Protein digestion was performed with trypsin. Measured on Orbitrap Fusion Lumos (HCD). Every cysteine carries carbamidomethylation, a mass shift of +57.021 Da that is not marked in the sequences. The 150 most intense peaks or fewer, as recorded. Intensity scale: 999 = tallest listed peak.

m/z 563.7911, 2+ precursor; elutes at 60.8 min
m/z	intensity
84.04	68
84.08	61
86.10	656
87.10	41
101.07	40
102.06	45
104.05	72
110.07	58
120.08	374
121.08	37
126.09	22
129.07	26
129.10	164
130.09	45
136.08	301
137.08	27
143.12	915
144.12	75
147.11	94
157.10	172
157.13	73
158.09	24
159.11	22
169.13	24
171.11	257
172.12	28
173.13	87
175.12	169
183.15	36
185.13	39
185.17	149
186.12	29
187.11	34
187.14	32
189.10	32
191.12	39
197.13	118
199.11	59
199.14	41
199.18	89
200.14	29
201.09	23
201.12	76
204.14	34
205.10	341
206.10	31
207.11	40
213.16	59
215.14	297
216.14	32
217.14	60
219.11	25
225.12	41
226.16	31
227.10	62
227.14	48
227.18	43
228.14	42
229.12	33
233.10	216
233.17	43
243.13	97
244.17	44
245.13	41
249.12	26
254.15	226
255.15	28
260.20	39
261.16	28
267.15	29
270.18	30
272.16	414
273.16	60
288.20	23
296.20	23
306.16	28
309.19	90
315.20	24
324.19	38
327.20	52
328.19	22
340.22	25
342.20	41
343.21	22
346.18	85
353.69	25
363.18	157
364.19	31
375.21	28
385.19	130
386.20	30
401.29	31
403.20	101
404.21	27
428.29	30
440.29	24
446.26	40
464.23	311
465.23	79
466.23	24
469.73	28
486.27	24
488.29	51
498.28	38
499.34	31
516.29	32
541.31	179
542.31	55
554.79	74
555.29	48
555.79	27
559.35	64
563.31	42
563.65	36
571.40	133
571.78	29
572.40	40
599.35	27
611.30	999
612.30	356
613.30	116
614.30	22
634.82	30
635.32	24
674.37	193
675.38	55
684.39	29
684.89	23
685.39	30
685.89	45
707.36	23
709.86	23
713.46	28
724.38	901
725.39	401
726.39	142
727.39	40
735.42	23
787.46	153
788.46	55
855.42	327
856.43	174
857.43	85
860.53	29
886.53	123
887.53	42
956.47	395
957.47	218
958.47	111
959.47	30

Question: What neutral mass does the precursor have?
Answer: It comes to 1125.568 Da, via (m/z − 1.00728) × 2.

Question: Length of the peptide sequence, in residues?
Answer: 10 amino acid residues.

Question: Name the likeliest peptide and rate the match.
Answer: GITMLFTGMR
Confidence: 99%

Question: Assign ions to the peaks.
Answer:
  611.30 y5+
  143.12 a2+
  724.38 y6+
  86.10 L/I immonium
  272.16 b3+
  725.39 y6+ 13C
  956.47 y8+
  120.08 F immonium
  612.30 y5+ 13C
  205.10 internal-TM-CO
  855.42 y7+
  464.23 y4+
  215.14 internal-IT
  171.11 b2+
  254.15 b3-H2O+
  957.47 y8+ 13C
  233.10 internal-TM
  856.43 y7+ 13C
  175.12 y1+
  363.18 y3+
  726.39 y6+ 13C2
  385.19 b4-H2O+
  197.13 internal-IT-H2O
  613.30 y5+ 13C2
  958.47 y8+ 13C2
  403.20 b4+
  857.43 y7+ 13C2
  346.18 internal-ITM
  465.23 y4+ 13C
  144.12 a2+ 13C
  554.79 precursor-H2O++
  104.05 M immonium
  273.16 b3+ 13C
  217.14 internal-ML-CO
  488.29 a5+
  555.29 precursor-H2O++ 13C
  244.17 a3+
  233.17 internal-LF-CO
  245.13 internal-ML
  87.10 L/I immonium 13C
  727.39 y6+ 13C3
  498.28 b5-H2O+
  121.08 F immonium 13C
  187.14 internal-IT-CO
  516.29 b5+
  216.14 internal-IT 13C
  364.19 y3+ 13C
  206.10 internal-TM-CO 13C
  959.47 y8+ 13C3
  386.20 b4-H2O+ 13C
  172.12 b2+ 13C
  306.16 y2+
  255.15 b3-H2O+ 13C
  375.21 a4+
  469.73 y8-H2O++
  261.16 internal-LF
  555.79 precursor-H2O++ 13C2
  404.21 b4+ 13C
  249.12 internal-FT
  353.69 y6-H2O++
  158.09 y1-NH3+
  707.36 y6-NH3+
  614.30 y5+ 13C3

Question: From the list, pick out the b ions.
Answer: b2, b3, b4 and b5.

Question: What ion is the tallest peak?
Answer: Ion y5+ is the peak at m/z 611.30: the last 5 residues (FTGMR), charge 1+.

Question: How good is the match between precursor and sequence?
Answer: From the calculated m/z, 563.7910, an error of +0.2 ppm follows.

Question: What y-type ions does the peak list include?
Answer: y1, y2, y3, y4, y5, y6, y7 and y8.